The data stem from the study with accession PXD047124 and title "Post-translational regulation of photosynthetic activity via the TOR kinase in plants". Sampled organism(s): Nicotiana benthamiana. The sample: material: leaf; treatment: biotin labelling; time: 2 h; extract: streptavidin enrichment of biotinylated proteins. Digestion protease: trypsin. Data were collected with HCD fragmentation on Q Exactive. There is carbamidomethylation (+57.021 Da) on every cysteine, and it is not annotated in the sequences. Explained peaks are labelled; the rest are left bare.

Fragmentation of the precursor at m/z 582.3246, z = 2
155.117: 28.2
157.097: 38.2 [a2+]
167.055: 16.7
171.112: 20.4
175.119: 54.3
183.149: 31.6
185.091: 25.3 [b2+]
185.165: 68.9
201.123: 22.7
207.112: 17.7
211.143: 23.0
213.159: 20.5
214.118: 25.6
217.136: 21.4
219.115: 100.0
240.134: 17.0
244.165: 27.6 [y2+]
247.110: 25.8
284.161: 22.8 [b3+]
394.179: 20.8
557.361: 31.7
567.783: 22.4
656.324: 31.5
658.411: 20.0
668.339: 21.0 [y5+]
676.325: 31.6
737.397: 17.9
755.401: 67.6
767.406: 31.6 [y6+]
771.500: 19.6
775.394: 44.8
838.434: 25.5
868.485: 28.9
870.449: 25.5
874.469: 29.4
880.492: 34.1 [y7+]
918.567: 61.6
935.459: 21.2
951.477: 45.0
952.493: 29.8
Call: SPVIVFNYPK - 98%
Modified residues: none | Formula: C57H86N12O14 | Calculated mass: 1162.6386 Da | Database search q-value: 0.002 | Measured neutral mass: 1162.635 Da | Residues the ladder does not order: S1-P2, F6-Y8, P9-K10